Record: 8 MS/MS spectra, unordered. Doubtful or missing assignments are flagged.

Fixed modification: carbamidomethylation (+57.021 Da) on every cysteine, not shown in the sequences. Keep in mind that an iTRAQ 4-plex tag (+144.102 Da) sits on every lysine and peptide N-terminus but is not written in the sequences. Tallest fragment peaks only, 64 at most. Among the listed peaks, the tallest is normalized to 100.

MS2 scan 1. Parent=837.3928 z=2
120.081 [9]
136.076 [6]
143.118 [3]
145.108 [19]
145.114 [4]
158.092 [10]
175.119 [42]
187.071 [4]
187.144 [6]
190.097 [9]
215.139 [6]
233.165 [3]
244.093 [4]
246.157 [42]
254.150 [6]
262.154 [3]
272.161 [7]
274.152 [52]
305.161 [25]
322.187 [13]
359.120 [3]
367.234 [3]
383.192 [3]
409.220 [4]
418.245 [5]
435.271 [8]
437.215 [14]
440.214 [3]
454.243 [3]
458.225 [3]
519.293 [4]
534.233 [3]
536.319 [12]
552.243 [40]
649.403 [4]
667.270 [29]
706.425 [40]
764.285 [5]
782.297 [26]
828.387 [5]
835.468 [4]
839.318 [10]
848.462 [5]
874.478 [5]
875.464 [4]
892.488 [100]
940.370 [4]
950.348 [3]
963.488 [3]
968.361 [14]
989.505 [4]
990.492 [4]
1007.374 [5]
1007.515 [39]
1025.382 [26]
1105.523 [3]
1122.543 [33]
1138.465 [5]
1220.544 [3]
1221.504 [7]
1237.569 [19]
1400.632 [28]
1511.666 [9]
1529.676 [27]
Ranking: unknown

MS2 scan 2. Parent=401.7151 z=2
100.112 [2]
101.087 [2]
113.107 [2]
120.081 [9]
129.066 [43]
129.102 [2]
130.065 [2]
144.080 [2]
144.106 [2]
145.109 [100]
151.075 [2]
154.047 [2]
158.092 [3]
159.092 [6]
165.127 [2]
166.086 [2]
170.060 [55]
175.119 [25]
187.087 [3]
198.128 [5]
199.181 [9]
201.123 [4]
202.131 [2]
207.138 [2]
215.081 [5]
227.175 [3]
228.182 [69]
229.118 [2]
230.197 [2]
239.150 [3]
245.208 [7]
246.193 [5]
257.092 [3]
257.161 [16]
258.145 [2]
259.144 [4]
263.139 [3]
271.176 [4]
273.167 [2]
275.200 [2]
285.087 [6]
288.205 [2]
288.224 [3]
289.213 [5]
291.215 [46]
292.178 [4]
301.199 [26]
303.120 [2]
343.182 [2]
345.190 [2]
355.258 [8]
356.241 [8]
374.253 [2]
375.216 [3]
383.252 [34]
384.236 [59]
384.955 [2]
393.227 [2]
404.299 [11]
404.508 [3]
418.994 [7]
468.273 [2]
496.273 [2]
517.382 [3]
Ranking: unidentified

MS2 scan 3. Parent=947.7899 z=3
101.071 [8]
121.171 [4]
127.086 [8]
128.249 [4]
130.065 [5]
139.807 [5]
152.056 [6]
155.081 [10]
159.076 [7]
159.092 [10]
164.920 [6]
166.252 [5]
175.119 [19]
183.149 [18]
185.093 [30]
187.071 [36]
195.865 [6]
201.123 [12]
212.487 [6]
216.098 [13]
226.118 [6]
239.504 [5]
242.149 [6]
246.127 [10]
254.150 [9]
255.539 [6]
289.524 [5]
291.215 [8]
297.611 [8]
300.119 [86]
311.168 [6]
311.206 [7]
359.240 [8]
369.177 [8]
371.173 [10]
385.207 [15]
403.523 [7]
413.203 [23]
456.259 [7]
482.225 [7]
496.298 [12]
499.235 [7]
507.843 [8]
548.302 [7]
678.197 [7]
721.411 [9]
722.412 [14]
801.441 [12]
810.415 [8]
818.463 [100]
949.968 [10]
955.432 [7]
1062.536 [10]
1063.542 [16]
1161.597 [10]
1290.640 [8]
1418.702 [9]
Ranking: not identified

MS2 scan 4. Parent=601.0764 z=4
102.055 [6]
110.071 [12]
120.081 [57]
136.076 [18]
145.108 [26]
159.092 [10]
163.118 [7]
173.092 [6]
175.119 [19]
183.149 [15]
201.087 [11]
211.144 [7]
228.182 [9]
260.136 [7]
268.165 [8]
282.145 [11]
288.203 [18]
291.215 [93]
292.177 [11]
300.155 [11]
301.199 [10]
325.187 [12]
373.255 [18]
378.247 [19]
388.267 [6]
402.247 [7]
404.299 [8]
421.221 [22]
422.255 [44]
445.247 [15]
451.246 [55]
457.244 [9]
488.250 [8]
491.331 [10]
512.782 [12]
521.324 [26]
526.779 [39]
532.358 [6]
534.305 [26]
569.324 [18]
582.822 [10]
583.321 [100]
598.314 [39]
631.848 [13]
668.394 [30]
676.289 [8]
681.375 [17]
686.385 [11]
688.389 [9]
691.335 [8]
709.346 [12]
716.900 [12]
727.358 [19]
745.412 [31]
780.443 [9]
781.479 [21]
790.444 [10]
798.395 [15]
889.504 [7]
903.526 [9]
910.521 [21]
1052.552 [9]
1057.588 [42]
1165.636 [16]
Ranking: unidentified

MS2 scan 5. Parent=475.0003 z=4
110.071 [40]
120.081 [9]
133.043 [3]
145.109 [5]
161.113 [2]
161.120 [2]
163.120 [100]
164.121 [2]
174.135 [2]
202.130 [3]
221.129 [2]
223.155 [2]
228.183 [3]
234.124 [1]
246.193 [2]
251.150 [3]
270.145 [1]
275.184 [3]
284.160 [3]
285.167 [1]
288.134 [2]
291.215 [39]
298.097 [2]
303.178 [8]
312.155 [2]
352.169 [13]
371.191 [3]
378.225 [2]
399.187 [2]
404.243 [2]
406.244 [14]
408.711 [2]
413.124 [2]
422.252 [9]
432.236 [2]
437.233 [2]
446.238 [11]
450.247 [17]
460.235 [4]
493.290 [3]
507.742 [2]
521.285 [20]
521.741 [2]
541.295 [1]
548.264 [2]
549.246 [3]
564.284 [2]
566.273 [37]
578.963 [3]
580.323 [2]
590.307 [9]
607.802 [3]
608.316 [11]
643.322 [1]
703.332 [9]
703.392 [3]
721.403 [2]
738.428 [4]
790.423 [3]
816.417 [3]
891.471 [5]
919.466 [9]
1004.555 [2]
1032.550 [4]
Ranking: none found

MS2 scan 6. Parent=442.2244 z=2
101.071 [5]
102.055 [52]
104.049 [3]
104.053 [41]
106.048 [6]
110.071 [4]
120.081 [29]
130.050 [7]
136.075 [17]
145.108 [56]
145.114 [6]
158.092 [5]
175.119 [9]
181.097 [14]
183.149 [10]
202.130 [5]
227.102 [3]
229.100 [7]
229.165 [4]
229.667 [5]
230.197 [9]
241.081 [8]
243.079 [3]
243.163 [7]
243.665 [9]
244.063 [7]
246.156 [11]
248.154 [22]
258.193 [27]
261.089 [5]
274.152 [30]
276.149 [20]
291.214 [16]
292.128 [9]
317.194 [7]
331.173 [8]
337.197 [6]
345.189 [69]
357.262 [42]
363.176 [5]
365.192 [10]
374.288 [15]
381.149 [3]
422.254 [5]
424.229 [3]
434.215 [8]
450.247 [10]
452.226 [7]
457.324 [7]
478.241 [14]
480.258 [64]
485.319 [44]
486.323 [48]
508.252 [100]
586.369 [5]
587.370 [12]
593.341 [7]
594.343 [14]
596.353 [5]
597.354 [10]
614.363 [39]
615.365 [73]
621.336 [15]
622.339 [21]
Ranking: no reliable match

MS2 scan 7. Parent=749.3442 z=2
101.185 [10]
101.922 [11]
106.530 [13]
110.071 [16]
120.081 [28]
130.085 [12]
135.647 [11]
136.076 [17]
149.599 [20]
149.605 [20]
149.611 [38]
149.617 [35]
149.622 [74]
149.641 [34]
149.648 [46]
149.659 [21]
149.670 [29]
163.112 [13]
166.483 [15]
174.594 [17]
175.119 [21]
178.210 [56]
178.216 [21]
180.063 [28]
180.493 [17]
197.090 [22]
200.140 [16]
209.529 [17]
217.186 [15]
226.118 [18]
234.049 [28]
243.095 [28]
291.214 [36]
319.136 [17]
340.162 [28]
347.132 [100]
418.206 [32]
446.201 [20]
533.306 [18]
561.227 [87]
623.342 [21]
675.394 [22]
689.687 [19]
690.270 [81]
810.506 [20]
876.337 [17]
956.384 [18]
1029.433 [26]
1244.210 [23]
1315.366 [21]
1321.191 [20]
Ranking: none found

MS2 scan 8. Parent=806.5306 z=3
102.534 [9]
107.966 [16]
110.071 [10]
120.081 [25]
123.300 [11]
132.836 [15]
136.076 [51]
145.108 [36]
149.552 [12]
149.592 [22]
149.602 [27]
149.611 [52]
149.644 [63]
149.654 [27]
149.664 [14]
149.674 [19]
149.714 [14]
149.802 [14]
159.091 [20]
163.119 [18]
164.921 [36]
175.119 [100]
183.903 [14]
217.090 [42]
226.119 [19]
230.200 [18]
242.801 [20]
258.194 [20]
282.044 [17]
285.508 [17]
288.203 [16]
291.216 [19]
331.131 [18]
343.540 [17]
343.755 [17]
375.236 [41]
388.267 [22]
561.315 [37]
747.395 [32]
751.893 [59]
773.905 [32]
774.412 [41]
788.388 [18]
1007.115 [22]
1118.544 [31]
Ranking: no peptide assigned

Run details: The sample analysed here came from Mus musculus. Sample conditions: material: sperm; itraq mix: Cmtm4 knockout and wild type. The protein sample was treated with trypsin for digestion. Spectra from Q Exactive.